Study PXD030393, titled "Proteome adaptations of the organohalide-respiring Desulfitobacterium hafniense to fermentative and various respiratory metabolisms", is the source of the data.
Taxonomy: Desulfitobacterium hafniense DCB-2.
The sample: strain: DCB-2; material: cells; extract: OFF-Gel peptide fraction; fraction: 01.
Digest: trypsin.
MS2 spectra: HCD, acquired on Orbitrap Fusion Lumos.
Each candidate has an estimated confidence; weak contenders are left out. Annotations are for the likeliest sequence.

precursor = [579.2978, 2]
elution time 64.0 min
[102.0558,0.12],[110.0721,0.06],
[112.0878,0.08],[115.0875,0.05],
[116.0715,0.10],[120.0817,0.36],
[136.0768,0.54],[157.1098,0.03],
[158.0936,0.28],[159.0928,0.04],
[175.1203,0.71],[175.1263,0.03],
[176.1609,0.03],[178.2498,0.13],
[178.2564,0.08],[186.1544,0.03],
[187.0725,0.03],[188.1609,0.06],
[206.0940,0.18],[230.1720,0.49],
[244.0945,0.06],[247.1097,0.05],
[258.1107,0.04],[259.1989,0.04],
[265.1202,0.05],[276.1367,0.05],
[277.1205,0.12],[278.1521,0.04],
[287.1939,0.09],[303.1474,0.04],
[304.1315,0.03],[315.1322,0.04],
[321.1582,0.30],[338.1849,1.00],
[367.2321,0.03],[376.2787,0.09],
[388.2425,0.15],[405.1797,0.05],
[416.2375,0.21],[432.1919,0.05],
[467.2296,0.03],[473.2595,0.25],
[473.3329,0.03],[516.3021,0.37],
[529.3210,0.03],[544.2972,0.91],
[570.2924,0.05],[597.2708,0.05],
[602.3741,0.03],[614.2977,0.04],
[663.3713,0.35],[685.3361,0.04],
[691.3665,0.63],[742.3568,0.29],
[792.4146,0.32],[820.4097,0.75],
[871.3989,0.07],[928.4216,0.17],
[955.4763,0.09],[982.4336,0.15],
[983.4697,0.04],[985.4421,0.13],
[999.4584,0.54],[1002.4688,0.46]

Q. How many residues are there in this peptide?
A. Peptide length = 8 residues.

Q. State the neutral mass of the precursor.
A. (m/z − 1.00728) × 2 = 1156.581 Da.

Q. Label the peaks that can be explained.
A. 102.0558 imm(E), 112.0878 imm(R-NH3), 120.0817 imm(F), 136.0768 imm(Y), 157.1098 y1-H2O, 158.0936 y1-NH3, 175.1203 y1, 187.0725 internal-EG, 230.1720 cleaved tag, 258.1107 internal-EGA, 259.1989 a1, 276.1367 internal-GAF, 277.1205 internal-FE, 287.1939 b1, 321.1582 y2-NH3, 338.1849 y2, 388.2425 a2, 405.1797 internal-EGAF, 416.2375 b2, 467.2296 y3, 473.2595 b3, 516.3021 a4, 544.2972 b4, 570.2924 precursor-H2O(2+), 597.2708 y4-NH3, 614.2977 y4, 663.3713 a5, 685.3361 y5, 691.3665 b5, 742.3568 y6, 792.4146 a6, 820.4097 b6, 871.3989 y7, 955.4763 a7, 983.4697 b7

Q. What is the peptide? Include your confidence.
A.
  (tmt)-GEGAFEYR: 0.99

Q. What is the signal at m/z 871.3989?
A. The identity of the m/z 871.3989 peak is y7: the last 7 residues (EGAFEYR), charge 1+.